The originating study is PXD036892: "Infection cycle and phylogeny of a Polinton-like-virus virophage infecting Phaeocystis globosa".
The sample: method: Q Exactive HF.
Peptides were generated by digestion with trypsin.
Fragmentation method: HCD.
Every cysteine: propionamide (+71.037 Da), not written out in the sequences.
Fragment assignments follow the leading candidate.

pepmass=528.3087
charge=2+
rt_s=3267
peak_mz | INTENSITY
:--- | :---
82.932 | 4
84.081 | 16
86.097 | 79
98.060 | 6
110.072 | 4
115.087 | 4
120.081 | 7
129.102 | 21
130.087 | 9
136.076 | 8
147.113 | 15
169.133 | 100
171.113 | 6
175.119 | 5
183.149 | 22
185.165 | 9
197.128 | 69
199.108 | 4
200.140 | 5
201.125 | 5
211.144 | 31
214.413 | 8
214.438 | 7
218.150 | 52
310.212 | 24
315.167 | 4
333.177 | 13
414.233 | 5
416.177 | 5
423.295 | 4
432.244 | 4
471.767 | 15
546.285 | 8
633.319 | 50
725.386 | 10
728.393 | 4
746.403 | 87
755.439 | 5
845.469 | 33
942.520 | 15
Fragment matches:
| m/z | ion |
|---|---|
| 175.119 | y1 +R |
| 633.319 | y5 |
| 746.403 | y6 +L |
| 845.469 | y7 +V |
| 942.520 | y8 +P |
| 471.767 | y8++ |
| 211.144 | b2 +LP |
| 310.212 | b3 +V |
| 423.295 | b4 +L |
| 728.393 | y6-H2O |
| 414.233 | y7-H2O++ |
| 183.149 | a2 |
| 169.133 | internal-PV-CO |
| 197.128 | internal-PV |
| 86.097 | immonium L/I |
Proposed sequence: LPVLESELR
ID confidence: 98%
PTMs: none | Bond coverage: 5 of 8 | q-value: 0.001 | Measured neutral mass: 1054.603 Da | Residues whose order the peaks leave open: E5-L8